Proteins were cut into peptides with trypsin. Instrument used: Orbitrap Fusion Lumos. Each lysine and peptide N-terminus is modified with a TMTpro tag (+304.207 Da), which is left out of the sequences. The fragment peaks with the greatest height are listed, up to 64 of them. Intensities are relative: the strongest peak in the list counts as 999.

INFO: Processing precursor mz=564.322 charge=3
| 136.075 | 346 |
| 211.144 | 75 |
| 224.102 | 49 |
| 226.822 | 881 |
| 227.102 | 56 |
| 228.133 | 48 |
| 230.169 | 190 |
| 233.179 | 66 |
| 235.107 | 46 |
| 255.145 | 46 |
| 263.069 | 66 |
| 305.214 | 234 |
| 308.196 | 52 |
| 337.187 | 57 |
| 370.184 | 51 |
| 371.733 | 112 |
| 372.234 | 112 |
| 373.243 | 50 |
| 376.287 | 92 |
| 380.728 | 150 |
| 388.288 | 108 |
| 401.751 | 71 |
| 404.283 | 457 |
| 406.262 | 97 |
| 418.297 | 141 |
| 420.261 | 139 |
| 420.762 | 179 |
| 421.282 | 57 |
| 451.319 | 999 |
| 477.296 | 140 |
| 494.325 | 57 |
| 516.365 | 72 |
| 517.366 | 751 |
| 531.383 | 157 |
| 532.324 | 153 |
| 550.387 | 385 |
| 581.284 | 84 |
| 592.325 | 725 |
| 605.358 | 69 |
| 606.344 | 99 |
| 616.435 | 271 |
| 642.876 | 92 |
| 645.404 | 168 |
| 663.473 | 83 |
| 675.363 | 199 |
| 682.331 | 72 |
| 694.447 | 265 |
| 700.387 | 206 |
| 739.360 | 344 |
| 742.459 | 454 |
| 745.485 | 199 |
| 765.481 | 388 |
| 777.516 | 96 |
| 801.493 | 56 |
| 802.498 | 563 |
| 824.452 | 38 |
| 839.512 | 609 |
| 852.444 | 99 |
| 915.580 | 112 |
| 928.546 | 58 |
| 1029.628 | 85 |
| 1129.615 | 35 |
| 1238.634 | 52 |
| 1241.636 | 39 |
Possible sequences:
1) TADM[Oxidation]IPPLLFPR, probability 99%
Modifications: oxidation on M4
Molecular formula: C72[13C]7H128N16[15N]2O20S
Matched intensity: 30%
Bonds covered: 8 of 11
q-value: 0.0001
Observed mass: 1689.944 Da
Order taken from the database: L9-R12
Assignments: 532.324 y4, 645.404 y5, 742.459 y6, 371.733 y6++, 839.512 y7, 420.261 y7++, 406.262 b1, 477.296 b2, 592.325 b3, 739.360 b4, 852.444 b5, 255.145 y2-NH3, 675.363 b4-CH4SO, 824.452 a5, 308.196 internal-IPP, 421.282 internal-IPPL, 305.214 tag ion